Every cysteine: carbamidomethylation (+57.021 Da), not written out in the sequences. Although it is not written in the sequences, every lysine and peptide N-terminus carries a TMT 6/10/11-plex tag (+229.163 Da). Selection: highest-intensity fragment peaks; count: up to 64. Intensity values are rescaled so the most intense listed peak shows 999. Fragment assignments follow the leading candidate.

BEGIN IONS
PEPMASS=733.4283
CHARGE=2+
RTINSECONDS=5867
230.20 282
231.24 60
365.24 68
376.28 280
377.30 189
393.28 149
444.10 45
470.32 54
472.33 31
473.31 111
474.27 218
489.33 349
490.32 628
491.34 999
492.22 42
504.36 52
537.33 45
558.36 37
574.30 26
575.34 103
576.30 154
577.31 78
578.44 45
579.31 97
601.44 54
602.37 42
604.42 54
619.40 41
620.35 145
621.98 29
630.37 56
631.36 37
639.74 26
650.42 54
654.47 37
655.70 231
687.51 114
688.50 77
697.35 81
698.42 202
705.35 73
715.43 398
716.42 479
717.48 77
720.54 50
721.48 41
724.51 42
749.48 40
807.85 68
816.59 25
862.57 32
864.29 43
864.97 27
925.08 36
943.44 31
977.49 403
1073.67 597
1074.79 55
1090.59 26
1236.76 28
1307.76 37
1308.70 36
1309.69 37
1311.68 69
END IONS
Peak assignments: 365.24 = a1 | 376.28 = y1 | 393.28 = b1 | 473.31 = b2-17 | 489.33 = y2 | 490.32 = b2 | 537.33 = y7^2+ | 604.42 = y3 | 650.42 = b3 | 724.51 = precursor-18^2+ | 749.48 = b4 | 816.59 = y5 | 862.57 = b5 | 977.49 = b6 | 1073.67 = y7 | 1074.79 = y7 13C | 1090.59 = b7
Peptide candidates:
  YPCVLDLK	high
Mods: only the fixed ones | Chemical formula: C62[13C]8H114N12[15N]2O17S | Mass error: +0.3 ppm | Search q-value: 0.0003 | Source protein: Inositol hexakisphosphate kinase 1 (IP6K1, Q92551) | Species: Homo sapiens | Stretches of unproven order: none

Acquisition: Sample species: Homo sapiens. Sample conditions: fraction: 18. Protease for the digest: trypsin. Acquisition: CID on Orbitrap Fusion Lumos. Fragment masses are of low resolution, good to about 0.5 m/z.